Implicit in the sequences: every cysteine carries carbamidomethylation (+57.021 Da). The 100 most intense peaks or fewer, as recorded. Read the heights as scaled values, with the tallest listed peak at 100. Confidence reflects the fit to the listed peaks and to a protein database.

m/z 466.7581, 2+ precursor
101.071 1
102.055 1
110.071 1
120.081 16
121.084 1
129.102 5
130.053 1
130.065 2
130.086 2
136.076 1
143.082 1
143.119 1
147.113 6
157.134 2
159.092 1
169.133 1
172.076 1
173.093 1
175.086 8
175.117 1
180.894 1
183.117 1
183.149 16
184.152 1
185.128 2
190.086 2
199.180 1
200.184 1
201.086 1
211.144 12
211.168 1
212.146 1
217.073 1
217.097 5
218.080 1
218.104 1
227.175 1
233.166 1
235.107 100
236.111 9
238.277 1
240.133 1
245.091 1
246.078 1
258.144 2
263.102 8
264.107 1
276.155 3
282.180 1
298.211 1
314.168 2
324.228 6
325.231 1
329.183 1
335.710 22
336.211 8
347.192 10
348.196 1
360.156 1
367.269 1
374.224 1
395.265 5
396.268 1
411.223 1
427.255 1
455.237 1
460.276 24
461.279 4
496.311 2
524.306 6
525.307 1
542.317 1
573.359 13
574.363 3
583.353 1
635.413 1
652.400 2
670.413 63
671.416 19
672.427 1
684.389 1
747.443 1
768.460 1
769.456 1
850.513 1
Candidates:
1. DFPILAEK (confidence 0.98)
Precursor mass error: +0.2 ppm | Share of listed intensity explained: 90% | Backbone bonds with an ion: 6 of 7 | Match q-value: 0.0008 | Neutral mass: 931.502 Da
Fragment matches: 147.113 y(1), 276.155 y(2), 347.192 y(3), 460.276 y(4), 573.359 y(5), 670.413 y(6), 335.710 y(6)++, 263.102 b(2), 360.156 b(3), 129.102 y(1)-H2O, 130.086 y(1)-NH3, 258.144 y(2)-H2O, 329.183 y(3)-H2O, 652.400 y(6)-H2O, 245.091 b(2)-H2O, 235.107 a(2), 157.134 int(LA-CO), 173.093 int(AE-CO), 183.149 int(PI-CO), 185.128 int(LA), 199.180 int(IL-CO), 201.086 int(AE), 211.144 int(PI), 227.175 int(IL), 298.211 int(ILA), 314.168 int(LAE), 324.228 int(PIL), 395.265 int(PILA), 427.255 int(ILAE), 524.306 int(PILAE), 102.055 Imm-E, 120.081 Imm-F, 121.084 Imm-F isotope, 184.152 int(PI-CO) isotope, 212.146 int(PI) isotope, 236.111 a(2) isotope, 264.107 b(2) isotope, 325.231 int(PIL) isotope, 336.211 y(6)++ isotope, 348.196 y(3) isotope, 396.268 int(PILA) isotope, 461.279 y(4) isotope, 525.307 int(PILAE) isotope, 574.363 y(5) isotope, 671.416 y(6) isotope

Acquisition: Proteins were proteolysed with trypsin. Fragmentation: HCD; instrument: Orbitrap Exploris 480.